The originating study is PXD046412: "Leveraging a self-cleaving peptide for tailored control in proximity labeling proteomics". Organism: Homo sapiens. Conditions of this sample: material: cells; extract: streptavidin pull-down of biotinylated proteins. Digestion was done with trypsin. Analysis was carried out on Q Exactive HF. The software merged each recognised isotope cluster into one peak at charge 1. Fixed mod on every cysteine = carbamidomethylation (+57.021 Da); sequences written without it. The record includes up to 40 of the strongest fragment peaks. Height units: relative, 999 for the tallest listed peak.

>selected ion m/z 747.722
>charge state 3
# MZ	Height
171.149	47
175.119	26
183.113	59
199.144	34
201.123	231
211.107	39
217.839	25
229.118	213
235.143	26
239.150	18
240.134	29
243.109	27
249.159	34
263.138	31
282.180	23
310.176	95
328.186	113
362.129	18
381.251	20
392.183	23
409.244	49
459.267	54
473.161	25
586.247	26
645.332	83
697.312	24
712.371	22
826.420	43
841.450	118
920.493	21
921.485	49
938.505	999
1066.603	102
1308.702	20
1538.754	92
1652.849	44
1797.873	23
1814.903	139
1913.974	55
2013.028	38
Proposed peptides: {"EVVVYLDDNQKPPVGEGLNR": 0.99}
Modifications: none
Calculated monoisotopic mass: 2240.1437 Da
Share of listed intensity explained: 90%
Cleavages seen: 13 of 19
Fragment matches: 171.149 int. VV-CO | 175.119 y1 | 199.144 int. VV | 201.123 a2 | 211.107 b2-H2O | 229.118 b2 | 235.143 int. VY-CO | 243.109 int. NQ | 263.138 int. VY | 310.176 b3-H2O | 328.186 b3 | 392.183 int. YLD | 409.244 b4-H2O | 459.267 y4 | 473.161 int. DDNQ | 645.332 y6 | 712.371 y13²⁺ | 826.420 y15²⁺ | 841.450 y8 | 920.493 y9-H2O | 921.485 y9-NH3 | 938.505 y9 | 1066.603 y10 | 1308.702 y12 | 1538.754 y14 | 1797.873 y16-NH3 | 1814.903 y16 | 1913.974 y17 | 2013.028 y18